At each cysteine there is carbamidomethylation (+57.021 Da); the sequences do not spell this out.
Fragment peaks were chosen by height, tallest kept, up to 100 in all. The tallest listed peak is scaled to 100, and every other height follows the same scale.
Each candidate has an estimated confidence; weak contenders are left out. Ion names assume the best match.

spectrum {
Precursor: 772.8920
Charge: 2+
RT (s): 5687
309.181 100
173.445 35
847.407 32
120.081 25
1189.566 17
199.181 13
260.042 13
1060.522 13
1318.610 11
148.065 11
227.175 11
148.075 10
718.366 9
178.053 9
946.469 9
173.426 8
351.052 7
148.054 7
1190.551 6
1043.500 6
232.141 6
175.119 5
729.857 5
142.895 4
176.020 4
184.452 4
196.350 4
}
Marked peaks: 175.119 y1, 232.141 y2, 718.366 y6, 847.407 y7, 946.469 y8, 1060.522 y9, 1189.566 y10, 1318.610 y11, 227.175 b2, 1043.500 y9-NH3, 199.181 a2
Top hit: LLEENVEQNMIGR
Probability: 99%
Monoisotopic mass: 1543.7664 Da | Matched intensity: 34% | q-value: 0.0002 | Protein's organism: Mus musculus | Precursor neutral mass: 1543.769 Da | Stretches of unproven order: Q8-I11

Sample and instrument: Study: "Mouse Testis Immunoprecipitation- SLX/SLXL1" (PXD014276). Taxon: Mus musculus. Experimental condition: material: testis lysate; treatment: SLX/SLXL1 antibody immunoprecipitation. Protein cleavage by trypsin. The method of fragmentation was HCD.